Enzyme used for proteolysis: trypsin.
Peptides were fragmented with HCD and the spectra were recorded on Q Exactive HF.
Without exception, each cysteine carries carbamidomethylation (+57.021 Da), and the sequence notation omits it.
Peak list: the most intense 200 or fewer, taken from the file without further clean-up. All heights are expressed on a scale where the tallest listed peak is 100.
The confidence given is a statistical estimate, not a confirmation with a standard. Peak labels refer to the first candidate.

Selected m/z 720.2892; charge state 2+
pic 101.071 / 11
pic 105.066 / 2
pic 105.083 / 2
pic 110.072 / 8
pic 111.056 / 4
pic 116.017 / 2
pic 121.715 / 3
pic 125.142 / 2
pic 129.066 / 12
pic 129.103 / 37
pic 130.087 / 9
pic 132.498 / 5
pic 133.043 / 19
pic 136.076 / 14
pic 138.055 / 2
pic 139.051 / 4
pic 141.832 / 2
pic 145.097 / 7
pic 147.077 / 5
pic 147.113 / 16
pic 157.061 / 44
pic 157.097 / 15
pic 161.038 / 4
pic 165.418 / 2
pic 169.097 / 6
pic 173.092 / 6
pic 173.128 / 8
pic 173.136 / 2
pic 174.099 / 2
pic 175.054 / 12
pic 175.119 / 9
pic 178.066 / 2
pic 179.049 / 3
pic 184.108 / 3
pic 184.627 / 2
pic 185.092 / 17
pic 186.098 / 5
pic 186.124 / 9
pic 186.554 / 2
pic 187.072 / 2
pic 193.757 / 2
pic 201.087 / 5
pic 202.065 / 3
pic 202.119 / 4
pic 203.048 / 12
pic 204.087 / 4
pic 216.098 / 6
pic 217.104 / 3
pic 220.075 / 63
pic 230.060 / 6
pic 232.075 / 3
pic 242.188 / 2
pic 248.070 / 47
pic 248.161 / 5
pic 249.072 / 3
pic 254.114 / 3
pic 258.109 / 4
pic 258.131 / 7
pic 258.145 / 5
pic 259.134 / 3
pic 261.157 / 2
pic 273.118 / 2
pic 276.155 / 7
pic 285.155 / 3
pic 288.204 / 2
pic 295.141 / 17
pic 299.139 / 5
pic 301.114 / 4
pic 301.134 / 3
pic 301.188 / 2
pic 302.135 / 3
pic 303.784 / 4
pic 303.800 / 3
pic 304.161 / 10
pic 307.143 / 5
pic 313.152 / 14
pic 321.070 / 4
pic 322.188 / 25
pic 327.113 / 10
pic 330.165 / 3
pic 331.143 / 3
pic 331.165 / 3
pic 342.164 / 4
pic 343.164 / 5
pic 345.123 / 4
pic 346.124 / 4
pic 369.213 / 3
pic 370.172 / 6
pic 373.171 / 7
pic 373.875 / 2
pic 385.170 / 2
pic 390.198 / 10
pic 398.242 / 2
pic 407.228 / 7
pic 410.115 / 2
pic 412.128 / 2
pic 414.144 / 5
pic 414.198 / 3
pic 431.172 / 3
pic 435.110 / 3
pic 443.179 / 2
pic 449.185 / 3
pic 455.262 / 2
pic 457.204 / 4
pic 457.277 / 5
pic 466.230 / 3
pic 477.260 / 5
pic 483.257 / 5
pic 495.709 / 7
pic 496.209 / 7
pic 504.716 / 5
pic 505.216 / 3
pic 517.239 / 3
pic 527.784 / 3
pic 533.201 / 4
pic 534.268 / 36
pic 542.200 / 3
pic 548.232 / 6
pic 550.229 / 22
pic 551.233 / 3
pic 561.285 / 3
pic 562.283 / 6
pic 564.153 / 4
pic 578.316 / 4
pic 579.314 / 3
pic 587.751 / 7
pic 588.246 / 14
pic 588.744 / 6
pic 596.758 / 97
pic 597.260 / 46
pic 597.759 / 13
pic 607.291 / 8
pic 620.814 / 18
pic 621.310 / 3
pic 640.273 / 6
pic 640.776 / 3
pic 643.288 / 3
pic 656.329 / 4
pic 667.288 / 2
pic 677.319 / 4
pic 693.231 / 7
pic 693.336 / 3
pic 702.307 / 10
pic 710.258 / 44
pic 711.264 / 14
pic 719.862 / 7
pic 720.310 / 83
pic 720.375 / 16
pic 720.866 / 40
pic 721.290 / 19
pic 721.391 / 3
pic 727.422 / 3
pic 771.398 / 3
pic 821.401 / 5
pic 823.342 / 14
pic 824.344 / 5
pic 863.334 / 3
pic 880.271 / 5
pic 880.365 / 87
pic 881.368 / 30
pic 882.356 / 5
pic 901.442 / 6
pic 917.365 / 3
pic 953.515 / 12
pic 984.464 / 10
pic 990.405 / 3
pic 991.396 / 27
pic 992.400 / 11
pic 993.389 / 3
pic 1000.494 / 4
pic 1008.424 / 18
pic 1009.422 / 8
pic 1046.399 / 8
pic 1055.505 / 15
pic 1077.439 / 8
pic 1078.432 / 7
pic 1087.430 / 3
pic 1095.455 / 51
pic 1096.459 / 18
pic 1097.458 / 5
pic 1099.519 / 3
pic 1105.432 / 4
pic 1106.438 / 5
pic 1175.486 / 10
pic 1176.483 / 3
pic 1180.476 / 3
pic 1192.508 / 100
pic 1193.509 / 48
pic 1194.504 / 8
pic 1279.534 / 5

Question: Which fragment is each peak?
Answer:
ion	m/z
y1 +K	147.113
y2 +E	276.155
y3 +N	390.198
y4 +C	550.229
y5 +C	710.258
y6 +L	823.342
y7 +G	880.365
y8 +Q	1008.424
y8^2	504.716
y9 +S	1095.455
y9^2	548.232
y10 +P	1192.508
y10^2	596.758
y11 +S	1279.534
y11^2	640.273
b2 +CS	248.070
b3 +P	345.123
y1-H2O	129.103
y1-NH3	130.087
y2-H2O	258.145
y3-NH3	373.171
y4-NH3	533.201
y5-NH3	693.231
y7-NH3	863.334
y8-H2O	990.405
y8-NH3	991.396
y8-H2O^2	495.709
y9-H2O	1077.439
y10-NH3	1175.486
y10-H2O^2	587.751
y10-NH3^2	588.246
b2-H2O	230.060
b3-H2O	327.113
b4-H2O	414.144
b5-H2O	542.200
a1	133.043
a2	220.075
int. SP-CO	157.097
int. SP	185.092
int. SQ	216.098
int. SQG	273.118
int. PSQ-H2O	295.141
int. PSQ	313.152
int. CC	321.070
int. GLC	331.143
int. PSQG	370.172
int. CCN	435.110
int. PSQGL	483.257
int. CCNE	564.153
int. PSQGLC	643.288
Imm-Q	101.071
int. SP iso1	186.098
b2 iso1	249.072
y8-H2O^2 iso1	496.209
y8^2 iso1	505.216
y4 iso1	551.233
y10-NH3^2 iso1	588.744
y10^2 iso1	597.260
y10^2 iso2	597.759
y11^2 iso1	640.776
y5 iso1	711.264
y6 iso1	824.344
y7 iso1	881.368
y8-NH3 iso1	992.400
y8 iso1	1009.422
y9 iso1	1096.459
y9 iso2	1097.458
y10-NH3 iso1	1176.483
y10 iso1	1193.509
y10 iso2	1194.504

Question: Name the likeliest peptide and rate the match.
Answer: CSPSQGLCCNEK
Probability correct: 0.99

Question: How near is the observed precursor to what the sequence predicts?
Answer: -0.1 ppm, based on a calculated m/z of 720.2892.